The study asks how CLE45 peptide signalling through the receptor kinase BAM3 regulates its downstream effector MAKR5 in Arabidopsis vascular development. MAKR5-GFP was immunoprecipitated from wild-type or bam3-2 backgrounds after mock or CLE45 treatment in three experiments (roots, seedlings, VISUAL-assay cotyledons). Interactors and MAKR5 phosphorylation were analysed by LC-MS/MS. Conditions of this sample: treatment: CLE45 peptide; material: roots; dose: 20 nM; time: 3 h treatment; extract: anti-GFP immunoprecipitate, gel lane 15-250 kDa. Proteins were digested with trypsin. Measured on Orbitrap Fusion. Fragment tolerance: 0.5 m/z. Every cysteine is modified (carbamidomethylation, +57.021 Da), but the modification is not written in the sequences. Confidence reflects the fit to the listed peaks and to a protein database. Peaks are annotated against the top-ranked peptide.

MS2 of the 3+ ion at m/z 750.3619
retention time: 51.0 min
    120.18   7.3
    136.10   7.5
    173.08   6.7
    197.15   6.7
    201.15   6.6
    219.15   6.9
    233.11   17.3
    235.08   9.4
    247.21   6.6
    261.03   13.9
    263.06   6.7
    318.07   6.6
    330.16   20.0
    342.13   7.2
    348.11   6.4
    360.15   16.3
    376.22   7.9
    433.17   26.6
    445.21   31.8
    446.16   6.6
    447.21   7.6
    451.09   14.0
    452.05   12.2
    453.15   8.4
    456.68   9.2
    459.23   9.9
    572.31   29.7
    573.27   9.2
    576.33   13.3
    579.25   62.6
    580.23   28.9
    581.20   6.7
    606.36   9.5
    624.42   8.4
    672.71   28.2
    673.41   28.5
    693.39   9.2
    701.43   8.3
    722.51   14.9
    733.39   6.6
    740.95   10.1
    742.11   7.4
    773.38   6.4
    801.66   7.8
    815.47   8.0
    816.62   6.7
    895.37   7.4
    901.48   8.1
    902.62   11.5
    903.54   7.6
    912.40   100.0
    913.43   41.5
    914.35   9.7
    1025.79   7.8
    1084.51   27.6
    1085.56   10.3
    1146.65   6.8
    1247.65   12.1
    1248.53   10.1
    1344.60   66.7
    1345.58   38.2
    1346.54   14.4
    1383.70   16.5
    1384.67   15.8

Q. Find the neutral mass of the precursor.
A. The neutral mass is 2248.064 Da, from (m/z − 1.00728) × 3.

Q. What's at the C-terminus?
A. Arginine, symbol R.

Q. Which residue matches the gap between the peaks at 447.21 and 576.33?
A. The difference is 129.12, which corresponds to glutamate (E), residue mass 129.04.

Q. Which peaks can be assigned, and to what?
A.
y4	572.31
y5	701.43
y6	815.47
y7	912.40
y7(2+)	456.68
y9	1084.51
y10	1247.65
y10(2+)	624.42
y11	1344.60
y11(2+)	672.71
y12(2+)	722.51
b2	201.15
b3	348.11
b4	447.21
b5	576.33
y7-NH3	895.37
b3-H2O	330.16
a2	173.08
F immonium	120.18
Y immonium	136.10
y4+i	573.27
y7+i	913.43
y9+i	1085.56
y10+i	1248.53
y11+i	1345.58

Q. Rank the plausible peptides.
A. LSFVEMVVPYGDPNEPHYR
Assignment confidence: secure, 99%

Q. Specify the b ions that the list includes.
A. b2, b3, b4 and b5.

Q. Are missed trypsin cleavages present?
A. None.